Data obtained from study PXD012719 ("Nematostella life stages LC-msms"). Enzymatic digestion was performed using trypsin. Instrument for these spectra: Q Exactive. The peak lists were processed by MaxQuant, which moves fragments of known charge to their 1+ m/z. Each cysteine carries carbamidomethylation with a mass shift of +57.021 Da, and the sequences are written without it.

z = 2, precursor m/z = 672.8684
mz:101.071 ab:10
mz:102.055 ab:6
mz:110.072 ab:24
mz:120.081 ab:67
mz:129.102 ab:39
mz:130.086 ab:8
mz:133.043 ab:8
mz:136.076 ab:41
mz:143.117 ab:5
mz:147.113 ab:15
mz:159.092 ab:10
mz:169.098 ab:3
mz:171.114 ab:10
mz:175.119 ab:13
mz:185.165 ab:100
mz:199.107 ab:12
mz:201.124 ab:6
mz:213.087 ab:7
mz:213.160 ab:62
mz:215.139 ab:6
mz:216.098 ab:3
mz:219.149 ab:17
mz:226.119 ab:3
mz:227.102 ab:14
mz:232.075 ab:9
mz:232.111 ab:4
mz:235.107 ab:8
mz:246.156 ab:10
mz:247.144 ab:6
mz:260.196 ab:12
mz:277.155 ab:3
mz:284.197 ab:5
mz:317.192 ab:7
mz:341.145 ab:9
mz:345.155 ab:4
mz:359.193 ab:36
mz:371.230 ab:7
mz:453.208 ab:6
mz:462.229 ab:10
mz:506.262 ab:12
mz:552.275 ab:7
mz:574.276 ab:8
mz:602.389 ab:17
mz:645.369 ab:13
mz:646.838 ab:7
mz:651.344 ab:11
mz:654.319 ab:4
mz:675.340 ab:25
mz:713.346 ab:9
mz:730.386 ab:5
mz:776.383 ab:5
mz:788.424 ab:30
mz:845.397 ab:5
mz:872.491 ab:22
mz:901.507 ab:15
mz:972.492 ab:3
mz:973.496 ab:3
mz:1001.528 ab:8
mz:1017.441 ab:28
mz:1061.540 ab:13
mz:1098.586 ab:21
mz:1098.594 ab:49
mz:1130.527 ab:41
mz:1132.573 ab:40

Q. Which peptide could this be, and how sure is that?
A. LVACLLNVSEAR [0.99]

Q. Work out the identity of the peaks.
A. 175.12 (y1) | 246.16 (y2) | 462.23 (y4) | 675.34 (y6) | 788.42 (y7) | 901.51 (y8) | 1061.54 (y9) | 1132.57 (y10) | 213.16 (b2) | 284.20 (b3) | 185.17 (a2) | 102.06 (E immonium) | 133.04 (C(cam) immonium)

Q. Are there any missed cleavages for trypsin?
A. No missed sites.

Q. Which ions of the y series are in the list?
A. y1, y2, y4, y6, y7, y8, y9 and y10.